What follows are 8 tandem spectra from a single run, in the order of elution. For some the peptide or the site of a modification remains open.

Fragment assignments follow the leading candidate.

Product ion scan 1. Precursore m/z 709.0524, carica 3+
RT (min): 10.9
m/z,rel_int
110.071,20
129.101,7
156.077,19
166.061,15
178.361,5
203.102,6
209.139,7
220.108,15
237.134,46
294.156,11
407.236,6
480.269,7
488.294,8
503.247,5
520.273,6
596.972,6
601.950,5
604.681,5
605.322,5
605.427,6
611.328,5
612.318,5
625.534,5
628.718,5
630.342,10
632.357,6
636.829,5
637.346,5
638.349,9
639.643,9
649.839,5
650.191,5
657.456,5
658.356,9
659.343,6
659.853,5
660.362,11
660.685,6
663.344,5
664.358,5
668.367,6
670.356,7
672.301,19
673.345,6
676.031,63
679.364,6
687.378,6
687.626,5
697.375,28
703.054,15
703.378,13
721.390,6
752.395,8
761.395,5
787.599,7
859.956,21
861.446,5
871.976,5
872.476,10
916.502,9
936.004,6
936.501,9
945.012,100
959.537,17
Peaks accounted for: y4 (488.294); y9 (959.537); y9++ (480.269); y14++ (752.395); y16++ +SK (859.956); y17++ +L (916.502); y18++ +G (945.012); y18+++ (630.342); y19+++ +H (676.031); b2 +VH (237.134); b3 +G (294.156); b4 +L (407.236); y13-NH3++ (679.364); y18-H2O++ (936.004); y18-NH3++ (936.501); a2 (209.139); parent-H2O+++ (703.054); parent-NH3+++ (703.378); imm(H) (110.071)
Top hit: VHGLSKEQTSVSGAQKGRKQ - high
Theoretical neutral mass: 2124.1400 Da | Mass error: -2.2 ppm | Observed mass: 2124.135 Da | Termini: one end was not made by the enzyme

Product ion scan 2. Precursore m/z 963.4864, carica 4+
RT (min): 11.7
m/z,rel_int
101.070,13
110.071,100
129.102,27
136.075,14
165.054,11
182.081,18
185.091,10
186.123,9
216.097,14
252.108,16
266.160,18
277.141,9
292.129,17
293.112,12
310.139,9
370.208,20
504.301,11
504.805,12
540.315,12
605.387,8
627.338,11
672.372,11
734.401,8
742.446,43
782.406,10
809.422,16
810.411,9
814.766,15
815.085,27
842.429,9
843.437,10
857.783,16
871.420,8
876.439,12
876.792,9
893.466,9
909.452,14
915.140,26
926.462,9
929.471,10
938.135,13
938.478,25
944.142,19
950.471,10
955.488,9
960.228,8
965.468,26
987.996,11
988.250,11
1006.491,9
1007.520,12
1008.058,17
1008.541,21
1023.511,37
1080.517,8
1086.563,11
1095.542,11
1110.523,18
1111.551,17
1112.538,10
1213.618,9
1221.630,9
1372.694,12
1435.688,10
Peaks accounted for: y1 +Y (182.081); y2 +Q (310.139); y7 (782.406); y9 +SG (926.462); y10 +P (1023.511); y11 +S (1110.523); b5 (605.387); b6 +H (742.446); b8++ +HK (504.301); b18++ (1008.058); b18+++ (672.372); b22++ (1221.630); b22+++ (814.766); b24+++ +QG (876.439); y2-H2O (292.129); y2-NH3 (293.112); y10-NH3 (1006.491); b2-NH3 (277.141); internal PSGK (370.208); internal PSGKGI (540.315); imm(Q) (101.070); imm(H) (110.071); imm(Y) (136.075); b8++ isotope (504.805)
Top hit: HRVVIHHKGGKAHRGTQN(deam)PSQDQGNSPSGKGISSQY - low; alternatively HRVVIHHKGGKAHRGTQ(deam)NPSQDQGNSPSGKGISSQY - very low
Observed mass: 3849.916 Da

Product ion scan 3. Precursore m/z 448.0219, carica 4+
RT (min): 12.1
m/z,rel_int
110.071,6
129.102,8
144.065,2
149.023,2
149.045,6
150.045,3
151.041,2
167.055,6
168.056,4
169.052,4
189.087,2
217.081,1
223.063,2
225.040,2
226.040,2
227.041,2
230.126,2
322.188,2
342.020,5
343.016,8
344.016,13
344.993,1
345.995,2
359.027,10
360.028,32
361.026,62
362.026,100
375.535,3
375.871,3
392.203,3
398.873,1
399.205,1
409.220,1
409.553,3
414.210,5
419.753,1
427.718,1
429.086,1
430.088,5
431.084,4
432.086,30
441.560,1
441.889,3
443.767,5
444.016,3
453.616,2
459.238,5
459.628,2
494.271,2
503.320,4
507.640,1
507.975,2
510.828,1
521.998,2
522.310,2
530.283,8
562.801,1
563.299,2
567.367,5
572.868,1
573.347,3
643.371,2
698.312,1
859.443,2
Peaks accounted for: y4 (522.310); y8++ (503.320); y9++ +K (567.367); y14+++ (573.347); b4 (414.210); b13+++ (507.640); parent-NH3++++ (443.767); imm(H) (110.071); parent-NH3++++ isotope (444.016); b13+++ isotope (507.975)
Top hit: AARDNKKTRIIPRHL - high
Theoretical neutral mass: 1788.0595 Da | Mass error: -0.5 ppm | Observed mass: 1788.058 Da | Termini: one end was not made by the enzyme

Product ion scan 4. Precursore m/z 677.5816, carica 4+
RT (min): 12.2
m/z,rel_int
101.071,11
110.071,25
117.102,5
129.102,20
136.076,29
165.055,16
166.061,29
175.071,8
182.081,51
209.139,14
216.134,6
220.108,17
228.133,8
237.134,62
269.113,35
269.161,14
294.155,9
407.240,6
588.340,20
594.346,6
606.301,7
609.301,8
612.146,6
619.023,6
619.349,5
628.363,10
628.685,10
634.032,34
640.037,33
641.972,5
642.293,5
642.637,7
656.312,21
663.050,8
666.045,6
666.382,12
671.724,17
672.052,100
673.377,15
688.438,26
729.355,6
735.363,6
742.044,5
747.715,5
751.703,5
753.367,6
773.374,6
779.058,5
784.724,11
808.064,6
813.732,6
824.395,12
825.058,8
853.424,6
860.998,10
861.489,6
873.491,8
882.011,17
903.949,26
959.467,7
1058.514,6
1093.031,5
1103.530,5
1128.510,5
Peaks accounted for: y1 +Y (182.081); y2 +S (269.113); y25+++ (824.395); b2 +VH (237.134); b3 +G (294.155); b4 +L (407.240); b23+++ (742.044); b24+++ +Q (784.724); b25+++ +S (813.732); a2 (209.139); imm(Q) (101.071); imm(H) (110.071); imm(Y) (136.076)
Top hit: VHGLSKEQASASGAQ(deam)KGRTQGGSQSSY - very low; alternatively VHGLSKEQASASGAQKGRTQ(deam)GGSQSSY - very low; alternatively VHGLSKEQ(deam)ASASGAQKGRTQGGSQSSY - very low; alternatively VHGLSKEQASASGAQKGRTQGGSQ(deam)SSY - very low
Observed mass: 2706.297 Da

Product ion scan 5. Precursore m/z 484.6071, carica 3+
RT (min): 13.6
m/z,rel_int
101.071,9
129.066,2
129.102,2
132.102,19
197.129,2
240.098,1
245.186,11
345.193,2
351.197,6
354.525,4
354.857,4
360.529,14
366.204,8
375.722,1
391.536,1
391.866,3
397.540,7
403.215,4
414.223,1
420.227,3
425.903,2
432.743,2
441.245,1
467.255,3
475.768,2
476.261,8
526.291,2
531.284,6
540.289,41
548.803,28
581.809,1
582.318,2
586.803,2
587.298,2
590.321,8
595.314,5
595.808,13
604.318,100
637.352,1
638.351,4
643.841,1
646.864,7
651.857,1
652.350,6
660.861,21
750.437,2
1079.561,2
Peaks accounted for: y1 +L (132.102); y2 +L (245.186); b5 (637.352); b6 +L (750.437); b6++ (375.722); b8++ +GG (432.743); b9++ +S (476.261); b10 +Q (1079.561); b10++ (540.289); b11++ +Q (604.318); b12++ +L (660.861); b9-H2O++ (467.255); b10-H2O++ (531.284); b11-H2O++ (595.314); b11-NH3++ (595.808); b12-H2O++ (651.857); b12-NH3++ (652.350); imm(Q) (101.071)
Top hit: KSQRHLGGSQQLL - very high
Theoretical neutral mass: 1450.8005 Da | Mass error: -0.7 ppm | Observed mass: 1450.799 Da | Termini: one end was not made by the enzyme

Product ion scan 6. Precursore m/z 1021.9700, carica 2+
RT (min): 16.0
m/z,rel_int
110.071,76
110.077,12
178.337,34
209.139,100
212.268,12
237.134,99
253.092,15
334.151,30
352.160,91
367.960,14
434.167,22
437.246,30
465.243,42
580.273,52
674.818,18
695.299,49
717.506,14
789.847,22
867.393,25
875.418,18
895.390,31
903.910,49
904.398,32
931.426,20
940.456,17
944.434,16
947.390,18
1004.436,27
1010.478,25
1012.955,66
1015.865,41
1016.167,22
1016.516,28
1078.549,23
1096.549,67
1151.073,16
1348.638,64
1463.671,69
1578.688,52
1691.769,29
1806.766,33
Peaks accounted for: y8 (1096.549); y10 +HD (1348.638); y10++ (674.818); y11 +D (1463.671); y12 +N(deam) (1578.688); y12++ (789.847); y13 +I (1691.769); y14++ +D (903.910); b2 +HV (237.134); b3 +D (352.160); b4 +I (465.243); b5 +N(deam) (580.273); b6 +D (695.299); b8 +HD (947.390); b14++ (867.393); b15++ +Q (931.426); y8-H2O (1078.549); y14-NH3++ (895.390); y15-H2O++ (944.434); b3-H2O (334.151); a2 (209.139); a4 (437.246); parent-H2O++ (1012.955); internal DH (253.092); imm(H) (110.071)
Top hit: HVDIN(deam)DHDWTRKSQQY - very high
Theoretical neutral mass: 2041.9242 Da | Mass error: +0.6 ppm | Observed mass: 2041.925 Da

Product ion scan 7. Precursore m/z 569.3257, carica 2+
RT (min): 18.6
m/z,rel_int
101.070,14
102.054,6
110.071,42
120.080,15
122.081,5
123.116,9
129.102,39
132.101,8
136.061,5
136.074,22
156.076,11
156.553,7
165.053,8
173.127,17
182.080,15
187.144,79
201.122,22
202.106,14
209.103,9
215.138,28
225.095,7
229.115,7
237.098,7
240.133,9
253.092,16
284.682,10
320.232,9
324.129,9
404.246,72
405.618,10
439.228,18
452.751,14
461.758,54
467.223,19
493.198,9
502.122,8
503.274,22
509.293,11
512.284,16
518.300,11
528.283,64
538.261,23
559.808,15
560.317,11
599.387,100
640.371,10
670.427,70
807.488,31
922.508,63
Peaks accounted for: y1 +L (132.101); y5 (599.387); y6 +A (670.427); y7 +H (807.488); y7++ (404.246); y8 +D (922.508); y8++ (461.758); y9++ +L (518.300); b2 +TL (215.138); b4 +DH (467.223); b5 +A (538.261); b8++ +PRI (452.751); b9++ +T (503.274); y9-H2O++ (509.293); a2 (187.144); a4 (439.228); parent-NH3++ (560.317); internal HA (209.103); internal DH (253.092); internal DHA (324.129); imm(H) (110.071)
Top hit: TLDHAPRITL selected as M+1 - very high
Theoretical neutral mass: 1135.6350 Da | Observed mass: 1136.637 Da (M+1 peak)

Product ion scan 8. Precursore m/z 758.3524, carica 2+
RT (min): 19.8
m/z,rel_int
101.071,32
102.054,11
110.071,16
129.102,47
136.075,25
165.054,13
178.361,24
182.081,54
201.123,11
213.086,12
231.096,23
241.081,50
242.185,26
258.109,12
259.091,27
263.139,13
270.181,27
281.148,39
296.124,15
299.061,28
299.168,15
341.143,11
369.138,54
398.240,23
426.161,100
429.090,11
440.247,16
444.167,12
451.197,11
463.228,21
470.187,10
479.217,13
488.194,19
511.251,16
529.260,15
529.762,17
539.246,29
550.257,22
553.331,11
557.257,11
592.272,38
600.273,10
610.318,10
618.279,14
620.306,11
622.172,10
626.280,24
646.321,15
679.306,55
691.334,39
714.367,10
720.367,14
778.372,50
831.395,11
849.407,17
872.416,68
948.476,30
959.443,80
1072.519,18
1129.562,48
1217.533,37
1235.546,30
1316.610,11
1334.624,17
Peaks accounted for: y1 +Y (182.081); y2 +V (281.148); y5 +HVE (646.321); y7 +PE (872.416); y8 +S (959.443); y9 +L (1072.519); y10 +G (1129.562); b2 +EE (259.091); b4 +QG (444.167); b5 +L (557.257); b11 (1235.546); b11++ (618.279); b12 +V (1334.624); y2-H2O (263.139); y11-H2O++ (620.306); b2-H2O (241.081); b3-H2O (369.138); b4-H2O (426.161); b5-H2O (539.246); b6-H2O (626.280); b11-H2O (1217.533); b12-H2O (1316.610); a1 (102.054); a2 (231.096); a5 (529.260); internal LS (201.123); internal EQ (258.109); internal QGL (299.168); internal PEHV (463.228); internal PEHVE (592.272); internal PEHVEV (691.334); imm(Q) (101.071); imm(H) (110.071); imm(Y) (136.075)
Top hit: EEQGLSPEHVEVY - very high
Theoretical neutral mass: 1514.6889 Da | Mass error: +0.9 ppm | Observed mass: 1514.690 Da | Termini: one end was not made by the enzyme

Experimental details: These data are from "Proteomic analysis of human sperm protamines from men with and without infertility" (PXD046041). The sample is from Homo sapiens. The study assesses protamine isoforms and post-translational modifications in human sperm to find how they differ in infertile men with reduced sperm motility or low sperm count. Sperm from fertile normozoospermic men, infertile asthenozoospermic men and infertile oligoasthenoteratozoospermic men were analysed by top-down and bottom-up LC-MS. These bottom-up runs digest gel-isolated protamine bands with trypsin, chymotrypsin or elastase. Sample details: material: sperm; extract: acid-extracted protamines, gel bands of protamine 1 and 2. Enzyme used for proteolysis: chymotrypsin. The mass spectrometer used for acquisition was Orbitrap Fusion Lumos.